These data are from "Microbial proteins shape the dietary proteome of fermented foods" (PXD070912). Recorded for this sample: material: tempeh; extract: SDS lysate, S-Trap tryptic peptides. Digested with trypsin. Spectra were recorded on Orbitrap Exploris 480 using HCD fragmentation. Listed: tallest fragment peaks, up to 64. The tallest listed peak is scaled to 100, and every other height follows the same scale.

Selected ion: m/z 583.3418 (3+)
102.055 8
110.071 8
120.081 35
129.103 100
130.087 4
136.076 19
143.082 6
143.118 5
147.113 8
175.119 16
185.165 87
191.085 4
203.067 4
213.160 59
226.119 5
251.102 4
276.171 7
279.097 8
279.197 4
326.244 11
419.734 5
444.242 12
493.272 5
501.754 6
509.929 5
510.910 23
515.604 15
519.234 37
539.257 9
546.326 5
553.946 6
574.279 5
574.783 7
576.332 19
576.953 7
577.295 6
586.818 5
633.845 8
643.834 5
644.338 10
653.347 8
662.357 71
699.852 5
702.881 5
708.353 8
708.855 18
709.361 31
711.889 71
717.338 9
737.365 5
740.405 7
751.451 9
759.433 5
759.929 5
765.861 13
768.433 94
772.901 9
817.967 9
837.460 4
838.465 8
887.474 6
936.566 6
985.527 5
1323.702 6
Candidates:
1) LVIVGDGGTGKTTFVKR | 0.99
Molecular formula: C78H134N22O23
Calculated monoisotopic mass: 1746.9992 Da
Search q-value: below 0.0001
Stretches of unproven order: G7-T9, G10-K11, T12-K16
Marked peaks: imm. F = 120.081; y1 = 175.119; a2 = 185.165; b2 = 213.160; b3 = 326.244; y11++ = 576.332; y12++ = 633.845; y13-H2O++ = 653.347; y13++ = 662.357; y14-H2O++ = 702.881; y14++ = 711.889; y6 = 751.451; y15-H2O++ = 759.433; y15-H2O++ isotope = 759.929; y15++ = 768.433; y16++ = 817.967; y8 = 936.566; y13 = 1323.702